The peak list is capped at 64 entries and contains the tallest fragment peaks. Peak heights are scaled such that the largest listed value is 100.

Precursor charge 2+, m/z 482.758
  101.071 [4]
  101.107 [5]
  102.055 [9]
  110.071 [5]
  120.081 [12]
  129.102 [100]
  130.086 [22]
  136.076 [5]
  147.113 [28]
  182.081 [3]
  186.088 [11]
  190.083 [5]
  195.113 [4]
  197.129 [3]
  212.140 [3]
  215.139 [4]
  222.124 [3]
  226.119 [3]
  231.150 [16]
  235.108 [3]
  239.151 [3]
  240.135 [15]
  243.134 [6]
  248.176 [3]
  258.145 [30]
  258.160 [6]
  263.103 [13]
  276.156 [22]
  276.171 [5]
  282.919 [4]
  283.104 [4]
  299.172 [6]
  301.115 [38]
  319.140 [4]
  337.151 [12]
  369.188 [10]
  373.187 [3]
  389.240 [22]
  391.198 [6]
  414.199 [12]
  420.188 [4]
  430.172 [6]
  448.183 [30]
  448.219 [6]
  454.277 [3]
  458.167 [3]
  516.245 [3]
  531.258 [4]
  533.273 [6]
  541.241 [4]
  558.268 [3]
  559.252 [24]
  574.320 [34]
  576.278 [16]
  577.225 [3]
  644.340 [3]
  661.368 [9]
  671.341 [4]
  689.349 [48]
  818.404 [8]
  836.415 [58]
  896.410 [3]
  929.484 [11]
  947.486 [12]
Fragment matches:
* 147.11 = y1 +K
* 276.16 = y2 +E
* 389.24 = y3 +I
* 574.32 = y5 +GQ
* 836.42 = y7 +FD
* 276.17 = b2 +KF
* 391.20 = b3 +D
* 448.22 = b4 +G
* 576.28 = b5 +Q
* 818.40 = b7 +IE
* 129.10 = y1-H2O
* 130.09 = y1-NH3
* 258.15 = y2-H2O
* 258.16 = b2-H2O
* 373.19 = b3-H2O
* 558.27 = b5-H2O
* 559.25 = b5-NH3
* 101.11 = a1
* 248.18 = a2
* 186.09 = GQ internal
* 215.14 = IE-CO internal
* 235.11 = FD-CO internal
* 243.13 = IE internal
* 263.10 = FD internal
* 299.17 = GQI internal
* 301.12 = DGQ internal
* 414.20 = DGQI internal
* 448.18 = FDGQ internal
* 101.07 = Q immonium
* 102.06 = E immonium
* 120.08 = F immonium
First choice: KFDGQIEK
Probability: 0.99
Other possibilities: -
Chemical formula: C43H69N11O14 | Calculated mass: 963.5025 Da | Bonds covered: 7 of 7 | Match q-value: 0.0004 | From protein: WD_REPEATS_REGION domain-containing protein (pwp-1, Q9NAQ2) | Position in protein: 331-338 | Organism: Caenorhabditis elegans | Neutral mass: 963.501 Da | Peptide ends: one end was not made by the enzyme

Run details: Origin (species): Caenorhabditis elegans. Recorded for this sample: strain: syp-4::ha(ie29); gfp::cosa-1(meIs8); genotype: HA-tagged SYP-4, GFP-tagged COSA-1; material: meiotic nuclei from germline; time: young adult (48 hours after L1); medium: peptone-enriched nematode growth medium with E. coli OP50; treatment: bait: anti-HA antibody (SYP-4::HA); extract: anti-HA immunoprecipitation, in-gel digestion. The digesting enzyme was chymotrypsin.